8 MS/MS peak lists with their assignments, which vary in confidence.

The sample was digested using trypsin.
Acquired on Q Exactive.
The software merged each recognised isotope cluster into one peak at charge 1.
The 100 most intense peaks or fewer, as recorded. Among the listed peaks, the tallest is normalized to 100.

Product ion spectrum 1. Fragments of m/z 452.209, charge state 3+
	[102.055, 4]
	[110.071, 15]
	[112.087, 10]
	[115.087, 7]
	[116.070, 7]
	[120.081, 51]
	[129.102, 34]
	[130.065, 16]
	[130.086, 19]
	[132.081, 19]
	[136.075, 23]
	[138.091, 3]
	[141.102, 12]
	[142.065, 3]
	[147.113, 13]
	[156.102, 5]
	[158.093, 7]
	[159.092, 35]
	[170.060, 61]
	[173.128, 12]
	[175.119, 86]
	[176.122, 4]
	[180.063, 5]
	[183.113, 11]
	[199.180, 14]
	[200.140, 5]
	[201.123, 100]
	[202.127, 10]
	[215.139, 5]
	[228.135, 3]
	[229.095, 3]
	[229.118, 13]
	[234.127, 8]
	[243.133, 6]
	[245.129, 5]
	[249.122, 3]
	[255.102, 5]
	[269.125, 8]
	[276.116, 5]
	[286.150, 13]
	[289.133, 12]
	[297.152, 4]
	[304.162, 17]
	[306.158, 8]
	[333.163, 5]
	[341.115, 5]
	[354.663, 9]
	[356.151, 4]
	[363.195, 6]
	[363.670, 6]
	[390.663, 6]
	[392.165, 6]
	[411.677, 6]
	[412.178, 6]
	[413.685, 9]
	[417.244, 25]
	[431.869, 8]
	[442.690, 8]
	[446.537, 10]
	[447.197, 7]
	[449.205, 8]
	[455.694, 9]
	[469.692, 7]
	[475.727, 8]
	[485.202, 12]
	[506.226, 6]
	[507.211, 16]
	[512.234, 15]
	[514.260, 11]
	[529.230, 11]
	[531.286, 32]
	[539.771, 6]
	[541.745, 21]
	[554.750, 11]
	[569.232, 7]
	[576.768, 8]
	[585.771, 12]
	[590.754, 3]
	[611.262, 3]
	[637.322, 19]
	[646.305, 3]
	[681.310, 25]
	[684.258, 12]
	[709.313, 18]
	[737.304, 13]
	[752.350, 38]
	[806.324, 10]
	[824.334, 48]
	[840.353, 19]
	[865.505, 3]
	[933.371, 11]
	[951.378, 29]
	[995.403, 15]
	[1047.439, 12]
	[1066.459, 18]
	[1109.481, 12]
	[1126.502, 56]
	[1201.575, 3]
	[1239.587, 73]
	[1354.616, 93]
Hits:
- DLLETVDNLER + a calcium ion in place of two protons (+37.947 Da) (site open), highly likely
Annotation: [(102.055, "immonium E"), (112.087, "immonium R-NH3"), (158.093, "y1-NH3"), (175.119, "y1"), (176.122, "y1 isotope"), (201.123, "a2"), (202.127, "a2 isotope"), (229.118, "b2"), (286.150, "y2-H2O"), (304.162, "y2"), (392.165, "y6++"), (417.244, "y3"), (442.690, "y7++"), (446.537, "parent-NH3+++"), (507.211, "y8++"), (514.260, "y4-NH3"), (531.286, "y4"), (554.750, "y9-H2O++"), (684.258, "y5"), (806.324, "b7-H2O"), (824.334, "b7"), (995.403, "y8-H2O"), (1109.481, "y9-NH3"), (1126.502, "y9"), (1239.587, "y10"), (1354.616, "parent")]

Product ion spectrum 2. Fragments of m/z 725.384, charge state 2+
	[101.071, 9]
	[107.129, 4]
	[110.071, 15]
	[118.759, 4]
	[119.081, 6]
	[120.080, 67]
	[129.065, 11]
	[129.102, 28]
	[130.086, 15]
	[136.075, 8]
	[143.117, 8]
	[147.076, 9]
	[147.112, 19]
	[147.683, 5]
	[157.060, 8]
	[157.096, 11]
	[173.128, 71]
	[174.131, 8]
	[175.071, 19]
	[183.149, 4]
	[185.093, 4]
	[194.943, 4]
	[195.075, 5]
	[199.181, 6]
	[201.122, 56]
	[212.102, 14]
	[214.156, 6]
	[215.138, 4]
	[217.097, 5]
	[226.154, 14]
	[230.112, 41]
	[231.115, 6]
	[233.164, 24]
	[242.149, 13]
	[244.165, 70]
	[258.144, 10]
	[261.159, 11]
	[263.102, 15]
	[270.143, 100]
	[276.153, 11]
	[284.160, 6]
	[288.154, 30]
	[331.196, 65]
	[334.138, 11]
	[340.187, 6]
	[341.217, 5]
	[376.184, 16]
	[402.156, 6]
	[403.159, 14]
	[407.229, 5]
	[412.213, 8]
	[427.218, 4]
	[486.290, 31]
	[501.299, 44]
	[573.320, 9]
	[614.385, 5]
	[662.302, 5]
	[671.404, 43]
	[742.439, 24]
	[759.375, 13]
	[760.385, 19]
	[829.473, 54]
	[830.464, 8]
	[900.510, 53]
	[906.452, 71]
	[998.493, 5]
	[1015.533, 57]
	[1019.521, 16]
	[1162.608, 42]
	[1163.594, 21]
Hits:
- SLTQIFGESPLEK selected as M+1, almost certain
Molecular formula: C65H105N15O22
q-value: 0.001
Order not shown by the fragments: S1-L2, T3-Q4, G7-E8, P10-L11
Annotation: [(101.071, "immonium Q"), (120.080, "immonium F"), (129.102, "y1-H2O"), (130.086, "y1-NH3"), (147.112, "y1"), (173.128, "a2"), (174.131, "a2 isotope"), (201.122, "b2"), (258.144, "y2-H2O"), (276.153, "y2"), (284.160, "b3-H2O"), (334.138, "internal FGE"), (340.187, "internal PLE"), (412.213, "b4-H2O"), (427.218, "internal ESPL"), (486.290, "y4"), (573.320, "y5"), (759.375, "y7"), (760.385, "y7 isotope"), (906.452, "y8"), (1019.521, "y9")]

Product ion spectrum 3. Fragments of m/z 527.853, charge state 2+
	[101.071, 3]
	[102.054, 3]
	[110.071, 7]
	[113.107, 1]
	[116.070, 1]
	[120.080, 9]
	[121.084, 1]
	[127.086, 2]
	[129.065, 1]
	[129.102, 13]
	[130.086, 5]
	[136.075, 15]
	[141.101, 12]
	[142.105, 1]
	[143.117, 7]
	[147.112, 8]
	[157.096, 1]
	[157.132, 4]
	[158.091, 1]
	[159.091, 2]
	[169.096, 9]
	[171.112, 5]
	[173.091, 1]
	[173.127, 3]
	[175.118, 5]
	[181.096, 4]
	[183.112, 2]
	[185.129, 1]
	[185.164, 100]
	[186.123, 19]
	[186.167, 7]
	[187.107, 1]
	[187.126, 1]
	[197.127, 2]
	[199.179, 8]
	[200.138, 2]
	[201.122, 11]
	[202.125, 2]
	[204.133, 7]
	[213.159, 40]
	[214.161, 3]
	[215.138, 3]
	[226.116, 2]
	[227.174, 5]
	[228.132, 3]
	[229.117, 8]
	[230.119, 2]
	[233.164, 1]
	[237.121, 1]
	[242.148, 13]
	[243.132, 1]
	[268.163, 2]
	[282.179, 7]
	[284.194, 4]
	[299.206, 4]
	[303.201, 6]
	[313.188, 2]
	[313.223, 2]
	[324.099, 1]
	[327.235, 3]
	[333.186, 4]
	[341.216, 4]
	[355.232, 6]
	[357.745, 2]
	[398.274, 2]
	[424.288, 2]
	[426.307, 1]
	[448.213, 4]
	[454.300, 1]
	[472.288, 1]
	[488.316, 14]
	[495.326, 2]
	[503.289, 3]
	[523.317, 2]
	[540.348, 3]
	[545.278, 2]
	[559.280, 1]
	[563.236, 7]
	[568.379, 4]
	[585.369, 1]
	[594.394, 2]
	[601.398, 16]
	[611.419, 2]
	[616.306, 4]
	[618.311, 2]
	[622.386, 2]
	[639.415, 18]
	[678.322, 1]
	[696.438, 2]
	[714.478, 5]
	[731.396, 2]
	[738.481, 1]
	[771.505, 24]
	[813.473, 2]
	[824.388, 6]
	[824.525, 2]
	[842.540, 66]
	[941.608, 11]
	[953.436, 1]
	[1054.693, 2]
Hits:
- IVAGLLK(+57.02)VGK, highly likely
Molecular formula: C49H91N13O12
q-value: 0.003
Order not shown by the fragments: none
Annotation: [(101.071, "internal AG-CO"), (129.065, "internal AG"), (129.102, "y1-H2O"), (130.086, "y1-NH3"), (143.117, "internal VA-CO"), (147.112, "y1"), (157.096, "internal VG"), (171.112, "internal VA"), (185.164, "a2"), (186.123, "y2-H2O"), (186.167, "a2 isotope"), (187.107, "y2-NH3"), (187.126, "y2-H2O isotope"), (199.179, "internal LL-CO"), (204.133, "y2"), (213.159, "b2"), (214.161, "b2 isotope"), (227.174, "internal LL"), (228.132, "internal VAG"), (242.148, "internal AGL"), (284.194, "b3"), (299.206, "internal LK(+57.02)"), (303.201, "y3"), (313.223, "a4"), (341.216, "b4"), (355.232, "internal AGLL"), (357.745, "y6++"), (398.274, "internal LK(+57.02)V"), (426.307, "a5"), (454.300, "b5"), (488.316, "y4"), (601.398, "y5"), (714.478, "y6"), (771.505, "y7"), (842.540, "y8"), (941.608, "y9"), (1054.693, "parent")]

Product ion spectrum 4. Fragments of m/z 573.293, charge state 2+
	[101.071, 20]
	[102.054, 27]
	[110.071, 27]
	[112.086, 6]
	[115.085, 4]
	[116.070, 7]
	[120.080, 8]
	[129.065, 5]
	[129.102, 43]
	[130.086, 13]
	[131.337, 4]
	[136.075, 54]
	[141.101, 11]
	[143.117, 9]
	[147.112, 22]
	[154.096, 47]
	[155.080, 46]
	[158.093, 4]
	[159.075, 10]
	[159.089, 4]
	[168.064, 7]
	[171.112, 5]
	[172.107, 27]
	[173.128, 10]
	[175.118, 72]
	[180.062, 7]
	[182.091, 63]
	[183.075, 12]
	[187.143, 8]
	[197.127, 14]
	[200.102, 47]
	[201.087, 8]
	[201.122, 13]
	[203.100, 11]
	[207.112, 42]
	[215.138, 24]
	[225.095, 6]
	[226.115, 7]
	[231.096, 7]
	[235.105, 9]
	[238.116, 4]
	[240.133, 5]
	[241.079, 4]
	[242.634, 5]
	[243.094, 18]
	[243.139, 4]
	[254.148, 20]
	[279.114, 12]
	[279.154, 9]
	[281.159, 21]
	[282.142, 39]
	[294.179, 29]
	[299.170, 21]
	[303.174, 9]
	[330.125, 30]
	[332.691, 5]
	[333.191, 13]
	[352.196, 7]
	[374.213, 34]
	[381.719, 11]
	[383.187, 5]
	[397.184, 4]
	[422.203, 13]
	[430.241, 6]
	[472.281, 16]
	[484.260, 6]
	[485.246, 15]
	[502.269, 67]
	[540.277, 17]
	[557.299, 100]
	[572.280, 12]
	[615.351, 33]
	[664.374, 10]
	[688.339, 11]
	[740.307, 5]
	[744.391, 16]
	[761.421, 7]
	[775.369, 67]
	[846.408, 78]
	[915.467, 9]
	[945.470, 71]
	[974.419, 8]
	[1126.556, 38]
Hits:
- QAVASMPGVER selected as M+1, almost certain
Molecular formula: C47H81N15O16S
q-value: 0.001
Order not shown by the fragments: Q1-A2, P7-E10
Annotation: [(101.071, "a1"), (102.054, "immonium E"), (112.086, "immonium R-NH3"), (143.117, "internal AV-CO"), (155.080, "internal PG"), (158.093, "y1-NH3"), (159.075, "internal AS"), (171.112, "internal AV"), (172.107, "a2"), (175.118, "y1"), (182.091, "b2-H2O"), (183.075, "b2-NH3"), (200.102, "b2"), (254.148, "internal PGV"), (279.154, "y5++"), (281.159, "b3-H2O"), (282.142, "b3-NH3"), (299.170, "b3"), (352.196, "b4-H2O"), (383.187, "internal PGVE"), (540.277, "y5-NH3"), (557.299, "y5"), (688.339, "y6"), (775.369, "y7"), (846.408, "y8"), (945.470, "y9")]

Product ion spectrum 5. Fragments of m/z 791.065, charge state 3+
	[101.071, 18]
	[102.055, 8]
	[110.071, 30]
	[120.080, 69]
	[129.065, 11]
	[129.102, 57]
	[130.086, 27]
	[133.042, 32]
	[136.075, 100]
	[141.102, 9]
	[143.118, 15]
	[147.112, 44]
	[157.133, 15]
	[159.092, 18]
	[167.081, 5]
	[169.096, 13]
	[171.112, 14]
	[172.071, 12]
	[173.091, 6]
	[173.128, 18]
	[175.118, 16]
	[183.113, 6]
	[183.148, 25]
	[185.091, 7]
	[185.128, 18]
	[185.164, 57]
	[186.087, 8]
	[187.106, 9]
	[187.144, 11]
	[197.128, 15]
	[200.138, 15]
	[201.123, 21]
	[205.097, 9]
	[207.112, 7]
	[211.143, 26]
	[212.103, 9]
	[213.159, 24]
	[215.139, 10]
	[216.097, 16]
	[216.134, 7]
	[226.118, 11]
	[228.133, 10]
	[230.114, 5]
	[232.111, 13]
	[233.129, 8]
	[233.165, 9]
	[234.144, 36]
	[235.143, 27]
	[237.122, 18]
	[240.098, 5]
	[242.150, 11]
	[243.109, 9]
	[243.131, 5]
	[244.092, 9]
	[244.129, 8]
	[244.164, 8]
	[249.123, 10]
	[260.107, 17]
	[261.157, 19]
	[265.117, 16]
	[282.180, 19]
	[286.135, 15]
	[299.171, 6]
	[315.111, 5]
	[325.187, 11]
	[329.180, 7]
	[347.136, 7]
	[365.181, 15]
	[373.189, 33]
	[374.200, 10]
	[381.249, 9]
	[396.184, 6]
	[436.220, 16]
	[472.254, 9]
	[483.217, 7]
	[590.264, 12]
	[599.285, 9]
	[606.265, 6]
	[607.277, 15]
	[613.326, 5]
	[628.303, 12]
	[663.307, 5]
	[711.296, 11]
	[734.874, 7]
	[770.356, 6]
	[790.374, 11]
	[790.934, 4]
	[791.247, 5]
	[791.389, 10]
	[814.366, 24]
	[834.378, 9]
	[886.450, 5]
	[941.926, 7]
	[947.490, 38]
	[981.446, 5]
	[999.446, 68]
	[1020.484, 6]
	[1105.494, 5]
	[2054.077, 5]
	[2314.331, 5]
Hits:
- IVC(+57.02)VSSISGIAGNLGQTNYAMSK selected as M+1, highly likely
Molecular formula: C100H168N28O34S2
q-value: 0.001
Order not shown by the fragments: I1-V2, S5-L14, G15-Q16, T17-N18
Annotation: [(101.071, "immonium Q"), (129.102, "y1-H2O"), (130.086, "y1-NH3"), (133.042, "immonium C(cam)"), (136.075, "immonium Y"), (147.112, "y1"), (185.164, "a2"), (213.159, "b2"), (216.134, "y2-H2O"), (234.144, "y2"), (242.150, "internal GIA"), (243.109, "internal AGN"), (299.171, "internal LGQ"), (329.180, "internal SGIA"), (347.136, "internal C(+57.02)VS"), (365.181, "y3"), (373.189, "b3"), (436.220, "y4"), (472.254, "b4"), (599.285, "y5"), (628.303, "b6-H2O"), (814.366, "y7"), (981.446, "y9-H2O"), (999.446, "y9")]

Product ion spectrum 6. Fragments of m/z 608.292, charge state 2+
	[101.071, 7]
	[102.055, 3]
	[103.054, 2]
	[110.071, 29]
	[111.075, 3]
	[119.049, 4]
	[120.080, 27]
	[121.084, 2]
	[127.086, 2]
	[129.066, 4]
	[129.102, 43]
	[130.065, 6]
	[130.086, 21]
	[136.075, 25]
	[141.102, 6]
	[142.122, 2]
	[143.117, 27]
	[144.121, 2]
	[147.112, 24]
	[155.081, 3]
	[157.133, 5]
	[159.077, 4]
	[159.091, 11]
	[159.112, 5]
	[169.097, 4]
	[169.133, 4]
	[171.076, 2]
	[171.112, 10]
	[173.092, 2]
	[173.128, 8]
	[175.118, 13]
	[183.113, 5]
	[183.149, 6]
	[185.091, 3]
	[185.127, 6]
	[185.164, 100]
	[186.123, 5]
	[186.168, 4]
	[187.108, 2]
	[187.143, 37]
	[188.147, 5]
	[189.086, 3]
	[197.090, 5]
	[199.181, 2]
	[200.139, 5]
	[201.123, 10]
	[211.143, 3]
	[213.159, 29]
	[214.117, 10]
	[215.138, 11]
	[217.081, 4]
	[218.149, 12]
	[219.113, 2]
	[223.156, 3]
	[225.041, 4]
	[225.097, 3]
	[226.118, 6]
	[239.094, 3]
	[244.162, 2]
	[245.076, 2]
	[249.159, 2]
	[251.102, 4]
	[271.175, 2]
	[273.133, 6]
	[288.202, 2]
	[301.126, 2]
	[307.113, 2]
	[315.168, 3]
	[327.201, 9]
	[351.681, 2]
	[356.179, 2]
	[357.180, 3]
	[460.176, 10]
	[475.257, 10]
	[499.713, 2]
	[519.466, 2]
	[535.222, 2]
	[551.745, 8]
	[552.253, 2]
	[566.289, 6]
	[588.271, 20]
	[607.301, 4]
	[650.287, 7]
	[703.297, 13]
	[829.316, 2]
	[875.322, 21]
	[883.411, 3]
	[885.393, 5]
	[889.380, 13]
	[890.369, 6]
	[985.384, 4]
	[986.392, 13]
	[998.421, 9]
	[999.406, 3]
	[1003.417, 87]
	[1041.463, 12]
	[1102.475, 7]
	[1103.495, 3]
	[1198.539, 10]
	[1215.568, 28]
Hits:
- LVNWDYANAK with a sodium ion in place of a proton (+21.982 Da); the site is not settled, highly likely
Annotation: [(129.102, "y1-H2O"), (130.086, "y1-NH3"), (136.075, "immonium Y"), (147.112, "y1"), (159.091, "immonium W"), (185.164, "a2"), (186.123, "internal VN-CO"), (186.168, "a2 isotope"), (200.139, "y2-H2O"), (201.123, "y2-NH3"), (213.159, "b2"), (214.117, "internal VN"), (218.149, "y2"), (273.133, "internal NW-CO"), (301.126, "internal NW"), (315.168, "y3-NH3"), (327.201, "b3"), (551.745, "y9++"), (566.289, "y5"), (650.287, "b5"), (703.297, "y6"), (889.380, "y7"), (986.392, "y8-NH3"), (998.421, "b8"), (1003.417, "y8"), (1102.475, "y9"), (1215.568, "parent")]

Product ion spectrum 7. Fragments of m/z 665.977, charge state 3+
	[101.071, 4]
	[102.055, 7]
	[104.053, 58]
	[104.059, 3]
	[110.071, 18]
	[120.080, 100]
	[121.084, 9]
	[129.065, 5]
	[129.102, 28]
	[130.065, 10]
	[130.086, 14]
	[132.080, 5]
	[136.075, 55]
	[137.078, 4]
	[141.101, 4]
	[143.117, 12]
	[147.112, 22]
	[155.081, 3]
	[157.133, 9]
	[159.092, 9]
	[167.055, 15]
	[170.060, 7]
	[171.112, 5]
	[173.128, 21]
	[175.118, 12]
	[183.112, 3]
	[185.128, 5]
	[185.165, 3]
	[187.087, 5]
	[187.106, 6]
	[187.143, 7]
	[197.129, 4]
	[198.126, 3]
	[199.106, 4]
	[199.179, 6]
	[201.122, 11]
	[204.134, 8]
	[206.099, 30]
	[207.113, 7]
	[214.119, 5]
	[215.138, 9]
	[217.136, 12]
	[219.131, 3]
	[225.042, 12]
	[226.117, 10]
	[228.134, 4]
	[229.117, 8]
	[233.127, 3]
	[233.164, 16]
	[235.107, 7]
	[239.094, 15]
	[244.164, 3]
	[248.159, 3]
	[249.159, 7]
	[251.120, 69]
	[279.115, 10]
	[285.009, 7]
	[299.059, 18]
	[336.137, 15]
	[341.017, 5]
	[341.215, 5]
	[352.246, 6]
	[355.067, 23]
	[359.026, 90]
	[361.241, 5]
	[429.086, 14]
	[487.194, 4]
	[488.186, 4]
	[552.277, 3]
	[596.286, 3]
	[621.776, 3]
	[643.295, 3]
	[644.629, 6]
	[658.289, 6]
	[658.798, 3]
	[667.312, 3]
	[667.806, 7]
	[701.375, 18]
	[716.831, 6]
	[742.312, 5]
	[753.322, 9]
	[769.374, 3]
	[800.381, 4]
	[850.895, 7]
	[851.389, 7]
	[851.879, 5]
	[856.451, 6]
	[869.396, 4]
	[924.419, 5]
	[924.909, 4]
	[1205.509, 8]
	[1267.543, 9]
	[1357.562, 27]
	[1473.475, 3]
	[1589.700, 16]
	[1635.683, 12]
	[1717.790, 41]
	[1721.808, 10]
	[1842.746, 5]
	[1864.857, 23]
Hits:
- MFGLVDYFNGIPQDLTK with a calcium ion in place of two protons (+37.947 Da); the site is not settled, less likely
Annotation: [(101.071, "immonium Q"), (104.053, "immonium M"), (120.080, "immonium F"), (121.084, "immonium F isotope"), (129.102, "y1-H2O"), (130.086, "y1-NH3"), (136.075, "immonium Y"), (137.078, "immonium Y isotope"), (147.112, "y1"), (248.159, "y2"), (251.120, "a2"), (279.115, "b2"), (336.137, "b3"), (361.241, "y3"), (701.375, "y6"), (850.895, "y15-NH3++"), (851.389, "y15-NH3++ isotope"), (924.419, "y16-NH3++"), (1635.683, "b14"), (1717.790, "y15"), (1864.857, "y16")]

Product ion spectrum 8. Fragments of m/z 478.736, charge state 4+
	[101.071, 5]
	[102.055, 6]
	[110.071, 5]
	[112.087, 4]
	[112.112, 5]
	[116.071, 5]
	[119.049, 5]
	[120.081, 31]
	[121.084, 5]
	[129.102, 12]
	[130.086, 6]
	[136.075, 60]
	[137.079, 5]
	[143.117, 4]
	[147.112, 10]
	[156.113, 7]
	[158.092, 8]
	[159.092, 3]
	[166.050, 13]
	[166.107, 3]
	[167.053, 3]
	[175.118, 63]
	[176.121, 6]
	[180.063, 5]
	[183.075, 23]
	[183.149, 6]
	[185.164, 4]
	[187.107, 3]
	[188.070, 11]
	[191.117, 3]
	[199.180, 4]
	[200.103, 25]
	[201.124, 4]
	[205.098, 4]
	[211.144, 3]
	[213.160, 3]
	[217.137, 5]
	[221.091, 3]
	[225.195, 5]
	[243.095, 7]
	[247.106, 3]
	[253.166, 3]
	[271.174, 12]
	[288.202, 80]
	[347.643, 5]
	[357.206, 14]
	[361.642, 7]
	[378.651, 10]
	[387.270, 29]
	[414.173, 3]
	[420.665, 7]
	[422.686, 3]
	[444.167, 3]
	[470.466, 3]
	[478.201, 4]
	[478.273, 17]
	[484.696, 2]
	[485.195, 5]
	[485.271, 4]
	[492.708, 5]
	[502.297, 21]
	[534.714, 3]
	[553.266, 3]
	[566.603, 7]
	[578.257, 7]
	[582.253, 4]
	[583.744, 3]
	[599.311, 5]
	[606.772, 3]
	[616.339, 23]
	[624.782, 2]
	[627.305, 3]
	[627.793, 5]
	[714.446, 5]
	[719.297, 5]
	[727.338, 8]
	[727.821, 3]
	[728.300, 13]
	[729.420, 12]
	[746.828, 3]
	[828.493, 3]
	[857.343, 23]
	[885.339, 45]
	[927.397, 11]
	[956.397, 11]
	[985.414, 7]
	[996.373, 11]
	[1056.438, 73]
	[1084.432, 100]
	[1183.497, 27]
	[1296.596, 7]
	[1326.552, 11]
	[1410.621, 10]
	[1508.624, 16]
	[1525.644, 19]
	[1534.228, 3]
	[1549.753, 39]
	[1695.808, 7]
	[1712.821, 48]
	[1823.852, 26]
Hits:
- AQYGAGIQQEVINDVIR, carrying a calcium ion in place of two protons (+37.947 Da) at an undetermined site, highly likely
Annotation: [(101.071, "immonium Q"), (112.087, "immonium R-NH3"), (136.075, "immonium Y"), (137.079, "immonium Y isotope"), (158.092, "y1-NH3"), (175.118, "y1"), (176.121, "y1 isotope"), (183.075, "b2-NH3"), (185.164, "internal VI-CO"), (200.103, "b2"), (213.160, "internal VI"), (221.091, "internal YG"), (271.174, "y2-NH3"), (288.202, "y2"), (387.270, "y3"), (485.271, "y4-NH3"), (502.297, "y4"), (553.266, "y9-H2O++"), (599.311, "y5-NH3"), (616.339, "y5"), (729.420, "y6"), (828.493, "y7"), (1056.438, "a10"), (1084.432, "b10"), (1183.497, "b11"), (1296.596, "b12"), (1410.621, "b13"), (1508.624, "b14-NH3"), (1525.644, "b14"), (1549.753, "y14"), (1695.808, "y15-NH3"), (1712.821, "y15"), (1823.852, "y16-NH3")]